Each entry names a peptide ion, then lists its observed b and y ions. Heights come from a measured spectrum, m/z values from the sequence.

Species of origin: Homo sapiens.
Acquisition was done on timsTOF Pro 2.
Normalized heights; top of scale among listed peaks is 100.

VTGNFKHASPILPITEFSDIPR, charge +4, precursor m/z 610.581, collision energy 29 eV
272.17 34 y2
385.26 40 y3
471.74 6 b9++
500.28 13 y4
576.81 42 b11++
587.31 100 y5
587.81 12 y10++
633.35 54 b12++
681.88 15 b13++
734.38 19 y6
738.42 13 b14++
863.43 17 y7
964.47 14 y8
1265.70 24 b12

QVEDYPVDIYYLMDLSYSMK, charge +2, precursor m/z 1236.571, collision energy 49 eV
365.19 70 y3
472.20 74 b4
528.25 34 y4
635.27 63 b5
728.36 71 y6
831.39 14 b7
843.39 36 y7
946.42 50 b8
974.43 46 y8
1059.50 60 b9
1087.52 14 y9
1250.58 17 y10
1413.64 100 y11
1526.73 16 y12
1641.75 33 y13

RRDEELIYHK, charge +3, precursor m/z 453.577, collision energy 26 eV
279.14 39 b4++
284.17 7 y2
313.21 19 b2
343.66 29 b5++
400.21 19 b6++
428.24 16 b3
447.24 8 y3
456.75 100 b7++
538.28 51 b8++
557.28 25 b4
560.32 8 y4
606.81 33 b9++
686.32 49 b5
1075.55 17 b8